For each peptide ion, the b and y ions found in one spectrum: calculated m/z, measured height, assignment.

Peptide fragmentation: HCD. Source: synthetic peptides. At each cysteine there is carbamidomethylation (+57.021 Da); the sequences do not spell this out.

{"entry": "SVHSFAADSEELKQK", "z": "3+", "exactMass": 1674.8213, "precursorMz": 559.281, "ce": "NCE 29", "masses": [147.113, 187.108, 258.679, 275.171, 323.200, 324.167, 350.674, 387.721, 403.266, 408.188, 411.199, 431.237, 451.704, 488.751, 516.225, 516.350, 524.269, 558.267, 559.788, 629.304, 633.322, 645.393, 676.838, 700.341, 701.336, 745.368, 765.365, 774.436, 815.368, 861.468, 902.400, 976.495, 1031.443, 1047.532, 1118.569, 1160.485, 1265.637, 1273.570], "heights": [25, 14, 11, 27, 9, 57, 2, 9, 39, 16, 23, 80, 9, 27, 2, 48, 23, 16, 34, 59, 30, 68, 100, 27, 9, 80, 7, 30, 43, 41, 18, 34, 9, 18, 16, 14, 7, 7], "ann": ["y1", "b2", "y4 2+", "y2", "y5 2+", "b3", "b7 2+", "y6 2+", "y3", "b8 2+", "b4", "y7 2+", "b9 2+", "y8 2+", "b10 2+", "y4", "y9 2+", "b5", "y10 2+", "b6", "y11 2+", "y5", "y12 2+", "b7", "b13 2+", "y13 2+", "b14 2+", "y6", "b8", "y7", "b9", "y8", "b10", "y9", "y10", "b11", "y11", "b12"]}

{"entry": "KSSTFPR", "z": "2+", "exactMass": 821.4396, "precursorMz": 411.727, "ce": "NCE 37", "masses": [175.119, 216.134, 272.172, 419.240, 520.288, 607.320, 694.352], "heights": [24, 4, 21, 8, 12, 43, 100], "ann": ["y1", "b2", "y2", "y3", "y4", "y5", "y6"]}

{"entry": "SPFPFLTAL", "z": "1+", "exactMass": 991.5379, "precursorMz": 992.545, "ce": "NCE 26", "masses": [185.092, 332.160, 417.271, 429.213, 576.282, 661.392, 689.366, 790.413, 808.460, 861.451, 905.513], "heights": [7, 16, 4, 7, 24, 100, 48, 26, 18, 40, 4], "ann": ["b2", "b3", "y4", "b4", "b5", "y6", "b6", "b7", "y7", "b8", "y8"]}